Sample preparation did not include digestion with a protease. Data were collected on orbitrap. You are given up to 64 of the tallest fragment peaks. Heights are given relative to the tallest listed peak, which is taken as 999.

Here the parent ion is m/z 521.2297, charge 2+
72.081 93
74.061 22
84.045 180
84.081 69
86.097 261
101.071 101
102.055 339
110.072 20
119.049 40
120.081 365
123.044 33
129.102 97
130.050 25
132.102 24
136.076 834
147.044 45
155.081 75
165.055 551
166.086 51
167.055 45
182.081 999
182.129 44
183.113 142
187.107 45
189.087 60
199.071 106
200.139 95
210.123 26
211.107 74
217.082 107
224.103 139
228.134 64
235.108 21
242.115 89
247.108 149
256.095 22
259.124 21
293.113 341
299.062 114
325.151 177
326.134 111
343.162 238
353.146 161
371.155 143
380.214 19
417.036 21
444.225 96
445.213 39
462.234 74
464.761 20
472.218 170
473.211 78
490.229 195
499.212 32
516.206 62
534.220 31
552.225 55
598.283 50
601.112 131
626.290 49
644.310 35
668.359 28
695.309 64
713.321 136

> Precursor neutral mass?
Neutral mass: 1040.445 Da; formula: (m/z − 1.00728) × 2.

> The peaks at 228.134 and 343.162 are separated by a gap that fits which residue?
For a gap of 115.028, the match is aspartate (D), with residue mass 115.027.

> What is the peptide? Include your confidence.
QVDFPGSEY
Posterior probability: 99%

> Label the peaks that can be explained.
* 72.081 = imm(V)
* 84.045 = imm(E-H2O)
* 101.071 = a1
* 102.055 = imm(E)
* 120.081 = imm(F)
* 136.076 = imm(Y)
* 155.081 = internal PG
* 182.081 = y1
* 189.087 = internal SE-CO
* 199.071 = internal SE-H2O
* 200.139 = a2
* 210.123 = b2-H2O
* 211.107 = b2-NH3
* 217.082 = internal SE
* 224.103 = internal PGS-H2O
* 228.134 = b2
* 242.115 = internal PGS
* 293.113 = y2-H2O
* 325.151 = b3-H2O
* 326.134 = b3-NH3
* 343.162 = b3
* 371.155 = internal PGSE
* 462.234 = a4
* 472.218 = b4-H2O
* 490.229 = b4
* 534.220 = y5-H2O
* 552.225 = y5
* 626.290 = b6-H2O
* 644.310 = b6
* 713.321 = b7-H2O

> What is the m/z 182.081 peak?
m/z 182.081 represents y1, namely the last residue (Y), charge 1+.

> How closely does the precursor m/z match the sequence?
Referenced to the computed m/z of 521.2298, the error is -0.2 ppm.

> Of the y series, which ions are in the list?
y1 and y5.

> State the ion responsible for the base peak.
The ion y1 accounts for m/z 182.081: the last residue (Y), charge 1+.